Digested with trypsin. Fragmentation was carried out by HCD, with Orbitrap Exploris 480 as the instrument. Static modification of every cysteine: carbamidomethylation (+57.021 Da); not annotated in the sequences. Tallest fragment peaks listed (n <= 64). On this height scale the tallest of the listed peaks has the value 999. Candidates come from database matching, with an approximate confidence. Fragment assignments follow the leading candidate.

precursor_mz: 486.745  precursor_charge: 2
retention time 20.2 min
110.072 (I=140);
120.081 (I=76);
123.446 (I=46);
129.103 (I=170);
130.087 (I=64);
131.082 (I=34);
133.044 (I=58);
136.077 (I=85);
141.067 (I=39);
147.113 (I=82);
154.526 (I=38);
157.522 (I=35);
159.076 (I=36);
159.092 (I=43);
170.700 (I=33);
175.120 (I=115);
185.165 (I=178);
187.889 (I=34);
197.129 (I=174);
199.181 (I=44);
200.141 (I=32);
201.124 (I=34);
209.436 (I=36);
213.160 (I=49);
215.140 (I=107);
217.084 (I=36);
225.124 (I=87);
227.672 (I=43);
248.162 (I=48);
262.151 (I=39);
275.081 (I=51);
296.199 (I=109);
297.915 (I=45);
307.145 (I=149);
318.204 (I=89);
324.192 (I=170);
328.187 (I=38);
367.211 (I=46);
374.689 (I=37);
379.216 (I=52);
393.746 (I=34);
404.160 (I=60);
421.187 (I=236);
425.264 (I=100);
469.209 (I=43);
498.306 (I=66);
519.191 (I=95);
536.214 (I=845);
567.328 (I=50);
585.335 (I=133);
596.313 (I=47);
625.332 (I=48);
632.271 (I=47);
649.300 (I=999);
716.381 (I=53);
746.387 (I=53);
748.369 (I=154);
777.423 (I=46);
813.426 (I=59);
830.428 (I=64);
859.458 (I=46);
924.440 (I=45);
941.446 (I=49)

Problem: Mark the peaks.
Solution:
mz,ion
175.120,y(1) +R
262.151,y(2) +S
536.214,y(4) +NC
649.300,y(5) +L
748.369,y(6) +V
374.689,y(6) 2+
225.124,b(2) +[-17.0265]-QI
324.192,b(3) +V
519.191,y(4)-NH3
632.271,y(5)-NH3
197.129,a(2)
296.199,a(3)
185.165,internal IV-CO
213.160,internal IV
275.081,internal NC
133.044,imm(C(cam))

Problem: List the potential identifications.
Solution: [-17.0265]-QIVLNCSR - strong, 85%

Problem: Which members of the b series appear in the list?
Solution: b2 and b3.

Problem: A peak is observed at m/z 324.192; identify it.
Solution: Peak at m/z 324.192, assigned b(3): the first 3 residues (QIV), charge 1+.